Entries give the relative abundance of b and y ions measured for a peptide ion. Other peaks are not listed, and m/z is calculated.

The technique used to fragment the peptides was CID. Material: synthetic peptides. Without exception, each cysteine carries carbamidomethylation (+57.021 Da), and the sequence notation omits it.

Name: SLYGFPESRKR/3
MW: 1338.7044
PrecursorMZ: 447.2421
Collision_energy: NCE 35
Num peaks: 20
152.111 1 y2^2
175.119 4 y1
201.123 64 b2
273.677 9 y4^2
303.214 1 y2
338.198 1 y5^2
364.187 15 b3
386.725 17 y6^2
421.208 5 b4
460.259 15 y7^2
488.770 182 y8^2
546.347 1 y4
568.277 2 b5
570.301 999 y9^2
583.304 1 b10^2
626.844 4 y10^2
665.329 1 b6
675.390 1 y5
794.372 1 b7
1037.505 1 b9

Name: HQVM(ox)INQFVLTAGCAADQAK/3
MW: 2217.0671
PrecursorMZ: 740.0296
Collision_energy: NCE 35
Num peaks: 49
218.150 32 y2
231.121 21 y4^2
256.618 19 b4^2
266.125 28 b2
302.158 22 y6^2
313.160 13 b5^2
346.208 97 y3
365.193 19 b3
370.181 47 b6^2
382.174 57 y7^2
434.211 66 b7^2
446.203 57 y9^2
461.235 466 y4
507.745 127 b8^2
512.229 72 b4
532.273 179 y5
553.269 123 y11^2
557.279 407 b9^2
603.310 165 y6
613.821 216 b10^2
625.313 160 b5
664.345 471 b11^2
676.337 256 y13^2
699.864 340 b12^2
728.374 934 b13^2
739.356 8 b6
763.340 296 y7
797.388 79 y15^2
808.390 243 b14^2
820.362 868 y8
843.908 265 b15^2
867.414 65 b7
879.427 719 b16^2
891.399 289 y9
927.448 44 y17^2
936.940 109 b17^2
976.982 59 y18^2
992.447 209 y10
1000.969 773 b18^2
1014.483 116 b8
1036.488 999 b19^2
1041.011 106 y19^2
1105.531 122 y11
1113.551 80 b9
1204.599 84 y12
1226.635 48 b10
1327.683 24 b11
1351.667 40 y13
1398.720 12 b12

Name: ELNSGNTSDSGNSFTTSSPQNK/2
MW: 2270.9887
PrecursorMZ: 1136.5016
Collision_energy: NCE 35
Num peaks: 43
357.177 4 b3
389.214 29 y3
444.209 15 b4
486.267 911 y4
501.230 20 b5
573.299 456 y5
605.789 6 y11^2
615.273 54 b6
634.299 9 y12^2
660.331 507 y6
677.815 22 y13^2
716.321 64 b7
735.329 8 y14^2
761.379 638 y7
803.353 80 b8
829.369 13 y16^2
862.427 999 y8
886.390 9 y17^2
914.901 136 y18^2
918.380 156 b9
958.417 127 y19^2
1005.412 50 b10
1009.495 445 y9
1015.438 507 y20^2
1062.433 39 b11
1096.527 443 y10
1176.476 129 b12
1210.570 132 y11
1263.508 99 b13
1267.591 278 y12
1354.623 531 y13
1410.577 112 b14
1469.650 365 y14
1511.625 173 b15
1556.682 460 y15
1612.672 137 b16
1657.730 199 y16
1699.704 87 b17
1771.773 59 y17
1786.736 260 b18
1828.794 98 y18
1883.789 11 b19
1915.826 53 y19